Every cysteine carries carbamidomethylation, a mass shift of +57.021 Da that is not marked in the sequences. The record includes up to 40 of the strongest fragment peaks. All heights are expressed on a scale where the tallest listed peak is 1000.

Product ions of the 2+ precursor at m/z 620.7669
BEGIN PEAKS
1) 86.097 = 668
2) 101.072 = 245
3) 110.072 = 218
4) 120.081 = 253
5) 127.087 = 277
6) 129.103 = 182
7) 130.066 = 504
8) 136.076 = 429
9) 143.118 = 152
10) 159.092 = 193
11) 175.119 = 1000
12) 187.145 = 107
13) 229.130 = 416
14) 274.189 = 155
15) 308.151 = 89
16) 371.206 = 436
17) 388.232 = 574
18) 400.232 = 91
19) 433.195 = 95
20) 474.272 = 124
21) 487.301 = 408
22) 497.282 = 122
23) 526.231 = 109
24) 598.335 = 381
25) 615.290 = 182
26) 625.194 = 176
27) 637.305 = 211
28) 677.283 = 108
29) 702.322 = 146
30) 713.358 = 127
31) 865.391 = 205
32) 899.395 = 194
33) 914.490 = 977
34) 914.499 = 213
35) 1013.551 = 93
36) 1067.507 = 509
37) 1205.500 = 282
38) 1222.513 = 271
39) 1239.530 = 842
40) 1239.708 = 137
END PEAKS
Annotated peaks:
101.072	imm Q
159.092	imm W
175.119	y1
274.189	y2
371.206	y3-NH3
388.232	y3
487.301	y4
598.335	y5-H2O
625.194	b5
713.358	y6-NH3
Candidates, best first:
#1 GDWQNEVNVR with an aluminium ion in place of three protons (+23.958 Da); the site is not settled - 0.90
Measured neutral mass: 1239.519 Da

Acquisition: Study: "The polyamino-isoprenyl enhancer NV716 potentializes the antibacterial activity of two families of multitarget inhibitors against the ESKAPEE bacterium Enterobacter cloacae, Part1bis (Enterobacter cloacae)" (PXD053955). The sample was obtained from Enterobacter cloacae. Protein cleavage by trypsin. Acquisition instrument: Q Exactive Plus. The peak lists were processed by MaxQuant, which moves fragments of known charge to their 1+ m/z.